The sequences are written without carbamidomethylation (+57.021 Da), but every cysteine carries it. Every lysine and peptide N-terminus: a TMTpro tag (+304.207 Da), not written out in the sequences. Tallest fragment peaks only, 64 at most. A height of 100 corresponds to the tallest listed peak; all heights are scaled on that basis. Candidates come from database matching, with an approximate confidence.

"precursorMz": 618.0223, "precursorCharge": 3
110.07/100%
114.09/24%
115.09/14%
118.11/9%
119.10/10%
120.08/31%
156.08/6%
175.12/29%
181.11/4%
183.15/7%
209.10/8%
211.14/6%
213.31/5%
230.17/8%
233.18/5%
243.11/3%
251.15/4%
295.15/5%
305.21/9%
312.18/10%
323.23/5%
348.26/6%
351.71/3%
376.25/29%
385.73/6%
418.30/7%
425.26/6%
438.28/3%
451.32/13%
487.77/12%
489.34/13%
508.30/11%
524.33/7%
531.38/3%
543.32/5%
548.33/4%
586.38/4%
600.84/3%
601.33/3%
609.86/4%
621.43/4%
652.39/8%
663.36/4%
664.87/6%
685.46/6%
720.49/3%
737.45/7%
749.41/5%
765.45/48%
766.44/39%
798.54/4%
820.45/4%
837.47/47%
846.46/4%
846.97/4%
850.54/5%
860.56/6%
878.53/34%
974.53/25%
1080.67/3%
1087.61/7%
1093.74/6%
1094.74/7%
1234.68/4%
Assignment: ALEFLHANQVIHR (99%)
Molecular formula: C78[13C]7H135N23[15N]2O21; Share of listed intensity explained: 72%; Bond coverage: 12 of 12; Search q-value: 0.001; Taxon: Homo sapiens; Termini: one end was not made by the enzyme
Interpreted peaks:
m/z 175.12: y1
m/z 312.18: y2
m/z 425.26: y3
m/z 524.33: y4
m/z 652.39: y5
m/z 766.44: y6
m/z 837.47: y7
m/z 974.53: y8
m/z 487.77: y8²⁺
m/z 1087.61: y9
m/z 1234.68: y10
m/z 376.25: b1
m/z 489.34: b2
m/z 765.45: b4
m/z 878.53: b5
m/z 508.30: b6²⁺
m/z 600.84: b8²⁺
m/z 664.87: b9²⁺
m/z 295.15: y2-NH3
m/z 749.41: y6-NH3
m/z 820.45: y7-NH3
m/z 348.26: a1
m/z 737.45: a4
m/z 850.54: a5
m/z 181.11: int(HA-CO)
m/z 209.10: int(HA)
m/z 243.11: int(NQ)
m/z 251.15: int(LH)
m/z 110.07: imm(H)
m/z 120.08: imm(F)
m/z 305.21: whole tag

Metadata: The sample derives from Homo sapiens. Experimental condition: material: cells; health: childhood B cell precursor acute lymphoblastic leukemia; extract: soluble protein after heat treatment; fraction: 55. Protease for the digest: trypsin. The spectra come from Q Exactive HF, and fragmentation was by HCD.